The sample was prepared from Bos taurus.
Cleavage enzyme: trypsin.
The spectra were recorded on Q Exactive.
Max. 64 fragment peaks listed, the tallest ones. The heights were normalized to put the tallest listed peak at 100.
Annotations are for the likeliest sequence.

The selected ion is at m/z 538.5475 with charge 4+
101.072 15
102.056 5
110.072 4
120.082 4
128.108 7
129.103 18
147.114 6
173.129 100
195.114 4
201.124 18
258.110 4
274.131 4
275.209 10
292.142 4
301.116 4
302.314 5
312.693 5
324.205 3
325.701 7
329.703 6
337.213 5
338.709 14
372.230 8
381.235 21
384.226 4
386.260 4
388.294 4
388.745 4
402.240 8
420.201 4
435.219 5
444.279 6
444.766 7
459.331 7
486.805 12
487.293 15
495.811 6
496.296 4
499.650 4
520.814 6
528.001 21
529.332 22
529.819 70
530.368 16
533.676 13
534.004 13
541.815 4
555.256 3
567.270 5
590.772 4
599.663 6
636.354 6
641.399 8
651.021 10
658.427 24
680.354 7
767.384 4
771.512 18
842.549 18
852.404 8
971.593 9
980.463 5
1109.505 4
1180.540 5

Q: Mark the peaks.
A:
  147.114 y1 +K
  275.209 y2 +K
  388.294 y3 +I
  459.331 y4 +A
  530.368 y5 +A
  658.427 y6 +Q
  771.512 y7 +I
  386.260 y7++
  842.549 y8 +A
  971.593 y9 +E
  636.354 y12++ +GDQ
  599.663 y16+++
  651.021 y18+++ +GP
  201.124 b2 +TV
  767.384 b7
  129.103 y1-H2O
  641.399 y6-NH3
  541.815 y10-NH3++
  173.129 a2
  258.110 int(QE)
  292.142 int(GPH)
  301.116 int(GDQ)
  384.226 int(AIQA)
  420.201 int(GPHQ)
  680.354 int(PHQFLG)
  101.072 immonium Q
  102.056 immonium E
  110.072 immonium H
  120.082 immonium F

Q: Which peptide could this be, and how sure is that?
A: TVGPHQFLGDQEAIQAAIKK (99%)

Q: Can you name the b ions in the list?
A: b2 and b7.

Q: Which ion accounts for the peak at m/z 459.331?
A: Assignment for m/z 459.331: y4, i.e. the last 4 residues (AIKK), charge 1+.